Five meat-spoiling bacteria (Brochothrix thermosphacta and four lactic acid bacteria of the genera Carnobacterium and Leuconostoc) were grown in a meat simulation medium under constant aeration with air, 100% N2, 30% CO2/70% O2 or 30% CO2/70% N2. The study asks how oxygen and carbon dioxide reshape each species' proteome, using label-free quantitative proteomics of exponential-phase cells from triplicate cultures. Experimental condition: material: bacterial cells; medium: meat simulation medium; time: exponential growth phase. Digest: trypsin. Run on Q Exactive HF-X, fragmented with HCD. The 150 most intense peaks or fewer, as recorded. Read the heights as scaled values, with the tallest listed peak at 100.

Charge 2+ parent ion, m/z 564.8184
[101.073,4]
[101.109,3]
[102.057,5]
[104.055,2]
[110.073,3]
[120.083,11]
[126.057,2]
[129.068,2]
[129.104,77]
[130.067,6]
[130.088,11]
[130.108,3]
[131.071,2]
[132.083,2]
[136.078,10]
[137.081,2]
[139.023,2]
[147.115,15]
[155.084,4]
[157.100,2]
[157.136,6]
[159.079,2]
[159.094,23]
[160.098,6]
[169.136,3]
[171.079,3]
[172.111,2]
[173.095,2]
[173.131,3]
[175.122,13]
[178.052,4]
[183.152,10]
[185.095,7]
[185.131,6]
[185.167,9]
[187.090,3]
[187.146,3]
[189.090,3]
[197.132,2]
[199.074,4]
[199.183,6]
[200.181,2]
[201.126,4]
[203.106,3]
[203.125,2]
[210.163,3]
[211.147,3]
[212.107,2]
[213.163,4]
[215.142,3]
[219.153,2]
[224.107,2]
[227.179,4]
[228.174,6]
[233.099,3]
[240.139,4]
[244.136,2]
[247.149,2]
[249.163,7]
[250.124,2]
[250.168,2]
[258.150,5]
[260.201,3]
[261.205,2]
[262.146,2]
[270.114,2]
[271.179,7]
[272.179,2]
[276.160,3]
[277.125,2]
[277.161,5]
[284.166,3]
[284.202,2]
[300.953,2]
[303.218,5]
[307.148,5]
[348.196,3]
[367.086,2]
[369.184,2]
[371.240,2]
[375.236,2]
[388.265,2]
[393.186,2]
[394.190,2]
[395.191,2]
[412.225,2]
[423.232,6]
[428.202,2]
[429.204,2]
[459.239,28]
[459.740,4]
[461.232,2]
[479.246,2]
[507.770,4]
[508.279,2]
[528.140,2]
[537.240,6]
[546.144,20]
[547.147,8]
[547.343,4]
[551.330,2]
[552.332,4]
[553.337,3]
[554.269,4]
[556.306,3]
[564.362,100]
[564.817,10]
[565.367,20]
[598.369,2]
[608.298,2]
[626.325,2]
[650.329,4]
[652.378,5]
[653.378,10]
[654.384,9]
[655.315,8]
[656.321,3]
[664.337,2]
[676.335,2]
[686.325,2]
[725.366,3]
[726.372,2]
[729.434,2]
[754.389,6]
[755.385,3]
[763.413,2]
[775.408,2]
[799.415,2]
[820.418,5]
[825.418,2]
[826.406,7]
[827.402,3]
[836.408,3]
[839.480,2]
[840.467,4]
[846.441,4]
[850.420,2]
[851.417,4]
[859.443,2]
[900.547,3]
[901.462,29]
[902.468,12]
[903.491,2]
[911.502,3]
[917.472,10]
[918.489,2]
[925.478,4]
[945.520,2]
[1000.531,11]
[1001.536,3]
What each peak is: 147.115 -> y1+, 276.160 -> y2+, 423.232 -> y3+, 554.269 -> y4+, 655.315 -> y5+, 754.389 -> y6+, 901.462 -> y7+, 1000.531 -> y8+, 228.174 -> b2+, 129.104 -> y1-H2O+, 130.088 -> y1-NH3+, 258.150 -> y2-H2O+, 537.240 -> y4-NH3+, 369.184 -> y6-NH3++, 210.163 -> b2-H2O+, 211.147 -> b2-NH3+, 101.109 -> a1+, 200.181 -> a2+, 556.306 -> p-NH3++, 564.817 -> p++, 348.196 -> internal FVT, 102.057 -> Imm-E, 104.055 -> Imm-M, 120.083 -> Imm-F, 130.108 -> y1-H2O+ M+1, 656.321 -> y5+ M+1, 902.468 -> y7+ M+1, 1001.536 -> y8+ M+1
Peptide call: KVFVTMFEK
Chance of being right: 0.99
Modifications: none
Chemical formula: C54H85N11O13S
Mass error: +15.4 ppm
Bond coverage: 8 of 8
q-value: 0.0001
Protein match: Valine--tRNA ligase (valS, A0AAW8RCY7)
Protein's organism: Carnobacterium divergens